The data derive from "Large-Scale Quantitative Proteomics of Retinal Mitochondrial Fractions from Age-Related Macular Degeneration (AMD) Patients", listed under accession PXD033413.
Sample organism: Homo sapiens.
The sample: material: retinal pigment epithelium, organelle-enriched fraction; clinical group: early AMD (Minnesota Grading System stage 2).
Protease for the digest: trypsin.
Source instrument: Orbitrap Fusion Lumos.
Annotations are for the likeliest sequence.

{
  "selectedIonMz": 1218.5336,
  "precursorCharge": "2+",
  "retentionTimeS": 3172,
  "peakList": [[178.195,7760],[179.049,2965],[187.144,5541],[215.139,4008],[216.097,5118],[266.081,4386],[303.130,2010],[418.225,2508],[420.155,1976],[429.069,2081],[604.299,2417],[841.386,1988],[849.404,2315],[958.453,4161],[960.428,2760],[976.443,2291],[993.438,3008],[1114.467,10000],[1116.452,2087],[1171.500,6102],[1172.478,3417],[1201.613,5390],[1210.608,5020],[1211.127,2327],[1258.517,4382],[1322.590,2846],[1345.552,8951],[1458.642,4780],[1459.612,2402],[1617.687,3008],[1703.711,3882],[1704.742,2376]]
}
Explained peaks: 179.049 -> y1+ +C(cam), 266.081 -> y2+ +S, 1114.467 -> y10+, 1171.500 -> y11+ +G, 1258.517 -> y12+ +S, 1345.552 -> y13+ +S, 1458.642 -> y14+ +L, 1703.711 -> y17+ +SGT, 960.428 -> y19++ +SE, 215.139 -> b2+ +TL, 604.299 -> b6+, 1322.590 -> b14+, 187.144 -> a2+, 216.097 -> int(SQ), 303.130 -> int(SQS)
Best hit: TLSQSSESGTLSSGPPGHTMEVSC(cam)
Estimated confidence: strong
PTMs: carbamidomethylation on C24 | Theoretical neutral mass: 2435.0581 Da | Mass error: -2.2 ppm | Matched intensity: 56% | Protein match: Protein NDRG2 (NDRG2, Q9UN36) | Measured neutral mass: 2435.053 Da